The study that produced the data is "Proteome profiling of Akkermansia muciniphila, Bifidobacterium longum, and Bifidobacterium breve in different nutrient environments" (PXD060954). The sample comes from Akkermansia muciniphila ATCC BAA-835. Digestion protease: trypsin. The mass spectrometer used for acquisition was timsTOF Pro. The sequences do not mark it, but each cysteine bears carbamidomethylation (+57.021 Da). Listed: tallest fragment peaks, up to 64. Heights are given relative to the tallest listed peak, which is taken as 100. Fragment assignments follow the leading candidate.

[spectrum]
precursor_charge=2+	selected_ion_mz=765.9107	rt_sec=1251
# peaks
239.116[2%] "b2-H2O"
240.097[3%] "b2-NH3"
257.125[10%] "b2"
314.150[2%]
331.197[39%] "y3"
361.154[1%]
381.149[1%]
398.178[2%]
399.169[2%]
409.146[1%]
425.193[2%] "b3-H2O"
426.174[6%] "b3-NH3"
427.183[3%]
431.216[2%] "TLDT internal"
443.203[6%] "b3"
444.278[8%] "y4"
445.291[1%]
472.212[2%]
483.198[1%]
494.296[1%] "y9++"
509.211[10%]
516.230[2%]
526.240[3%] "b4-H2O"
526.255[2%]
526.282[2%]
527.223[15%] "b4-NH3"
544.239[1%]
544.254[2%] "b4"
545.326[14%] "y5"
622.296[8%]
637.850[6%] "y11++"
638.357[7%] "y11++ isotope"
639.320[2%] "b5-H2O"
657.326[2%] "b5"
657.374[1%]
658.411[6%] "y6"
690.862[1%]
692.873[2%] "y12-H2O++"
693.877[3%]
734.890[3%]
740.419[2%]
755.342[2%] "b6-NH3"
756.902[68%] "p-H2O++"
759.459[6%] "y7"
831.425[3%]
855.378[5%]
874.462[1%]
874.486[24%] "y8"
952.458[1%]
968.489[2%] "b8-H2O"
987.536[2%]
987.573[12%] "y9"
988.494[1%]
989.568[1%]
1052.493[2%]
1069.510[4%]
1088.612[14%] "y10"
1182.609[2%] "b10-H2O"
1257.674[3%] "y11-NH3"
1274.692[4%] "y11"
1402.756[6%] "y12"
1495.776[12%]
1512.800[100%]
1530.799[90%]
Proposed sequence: QQWTLDTLTLPSK
Reliability: 0.99
Alternatives: none found
Modified residues: none
Elemental formula: C69H111N17O22
Mass error: -1.4 ppm
Matched intensity: 51%
Measured neutral mass: 1529.807 Da